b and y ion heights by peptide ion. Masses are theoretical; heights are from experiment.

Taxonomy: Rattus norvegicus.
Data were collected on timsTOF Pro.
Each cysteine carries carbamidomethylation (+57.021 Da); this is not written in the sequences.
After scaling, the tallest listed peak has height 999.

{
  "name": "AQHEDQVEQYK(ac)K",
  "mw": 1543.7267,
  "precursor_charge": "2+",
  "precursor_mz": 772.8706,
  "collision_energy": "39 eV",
  "x": [317.218, 337.162, 466.204, 480.282, 581.231, 608.340, 709.290, 737.383, 808.358, 836.451, 937.401, 964.510, 1065.460, 1079.537, 1208.579, 1228.523, 1345.638, 1398.628],
  "height": [999, 973, 486, 973, 802, 565, 592, 776, 920, 841, 683, 644, 552, 723, 473, 500, 315, 131],
  "ion": ["y_2", "b_3", "b_4", "y_3", "b_5", "y_4", "b_6", "y_5", "b_7", "y_6", "b_8", "y_7", "b_9", "y_8", "y_9", "b_10", "y_10", "b_11"]
}

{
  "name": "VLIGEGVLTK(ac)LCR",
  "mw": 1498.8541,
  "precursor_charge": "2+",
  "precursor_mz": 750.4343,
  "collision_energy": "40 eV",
  "x": [448.234, 512.308, 569.329, 618.339, 668.398, 719.387, 781.482, 832.471, 931.539, 988.561, 1117.603, 1174.625, 1287.709, 1400.793],
  "height": [427, 555, 529, 999, 487, 794, 512, 538, 77, 572, 290, 154, 427, 273],
  "ion": ["y_3", "b_5", "b_6", "y_4", "b_7", "y_5", "b_8", "y_6", "y_7", "y_8", "y_9", "y_10", "y_11", "y_12"]
}

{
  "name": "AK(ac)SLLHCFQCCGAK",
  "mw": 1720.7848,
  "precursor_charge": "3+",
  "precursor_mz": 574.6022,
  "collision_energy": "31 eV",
  "x": [242.150, 275.171, 329.182, 426.723, 435.202, 442.266, 515.699, 555.350, 564.287, 584.228, 595.233, 640.770, 644.302, 692.409, 697.312, 723.291, 740.828, 825.881, 870.360, 1030.390, 1167.449],
  "height": [277, 304, 647, 475, 128, 308, 444, 189, 414, 308, 273, 484, 555, 352, 453, 299, 999, 590, 299, 233, 189],
  "ion": ["b_2", "y_3", "b_3", "b_7(2+)", "y_4", "b_4", "y_8(2+)", "b_5", "b_9(2+)", "y_9(2+)", "y_5", "y_10(2+)", "b_10(2+)", "b_6", "y_11(2+)", "y_6", "y_12(2+)", "y_13(2+)", "y_7", "y_8", "y_9"]
}

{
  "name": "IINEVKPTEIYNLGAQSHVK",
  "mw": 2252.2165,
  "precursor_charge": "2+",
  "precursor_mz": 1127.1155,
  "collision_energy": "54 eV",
  "x": [341.218, 470.261, 470.272, 569.329, 598.331, 669.368, 697.424, 726.389, 839.473, 1229.664, 1300.715, 1556.807],
  "height": [999, 571, 856, 703, 408, 836, 520, 550, 591, 500, 306, 510],
  "ion": ["b_3", "b_4", "y_4", "b_5", "y_5", "y_6", "b_6", "y_7", "y_8", "y_11", "b_11", "y_14"]
}

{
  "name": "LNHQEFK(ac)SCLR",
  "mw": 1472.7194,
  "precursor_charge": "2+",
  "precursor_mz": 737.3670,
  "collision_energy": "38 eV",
  "x": [288.203, 365.193, 448.234, 493.252, 535.266, 622.294, 705.371, 769.363, 852.440, 939.468, 981.482, 1026.500, 1109.541, 1246.600],
  "height": [147, 999, 400, 576, 535, 940, 188, 141, 546, 141, 540, 417, 359, 53],
  "ion": ["y_2", "b_3", "y_3", "b_4", "y_4", "b_5", "y_5", "b_6", "y_6", "b_7", "y_7", "b_8", "y_8", "y_9"]
}

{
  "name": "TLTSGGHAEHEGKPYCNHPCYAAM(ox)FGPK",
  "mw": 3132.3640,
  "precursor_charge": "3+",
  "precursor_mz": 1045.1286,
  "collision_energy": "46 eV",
  "x": [301.187, 448.255, 579.260, 647.789, 704.810, 725.358, 737.365, 783.371, 854.400, 900.428, 914.884, 988.937, 1037.463, 1140.493, 1366.084, 1409.600, 1445.610],
  "height": [457, 531, 723, 765, 999, 457, 319, 521, 510, 223, 850, 627, 372, 393, 574, 414, 531],
  "ion": ["y_3", "y_4", "y_10(2+)", "y_11(2+)", "y_12(2+)", "b_8", "y_7", "b_15(2+)", "b_9", "y_8", "y_15(2+)", "b_18(2+)", "b_19(2+)", "y_19(2+)", "y_24(2+)", "y_25(2+)", "b_26(2+)"]
}

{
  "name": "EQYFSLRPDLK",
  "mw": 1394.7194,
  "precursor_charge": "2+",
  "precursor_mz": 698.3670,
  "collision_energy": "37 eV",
  "x": [258.108, 421.172, 472.277, 628.378, 741.462, 828.494, 924.457, 975.562, 1136.537, 1138.625],
  "height": [732, 999, 767, 337, 848, 476, 488, 674, 407, 639],
  "ion": ["b_2", "b_3", "y_4", "y_5", "y_6", "y_7", "b_7", "y_8", "b_9", "y_9"]
}

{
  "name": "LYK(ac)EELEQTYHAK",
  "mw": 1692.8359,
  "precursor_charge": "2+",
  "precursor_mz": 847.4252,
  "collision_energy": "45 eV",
  "x": [277.155, 355.209, 447.260, 518.272, 576.303, 619.320, 705.345, 747.378, 818.429, 876.421, 947.472, 989.505, 1118.548, 1247.590, 1417.696, 1476.701],
  "height": [640, 776, 989, 87, 941, 592, 999, 213, 417, 921, 242, 921, 553, 514, 582, 466],
  "ion": ["b_2", "y_3", "b_3", "y_4", "b_4", "y_5", "b_5", "y_6", "b_6", "y_7", "b_7", "y_8", "y_9", "y_10", "y_11", "b_11"]
}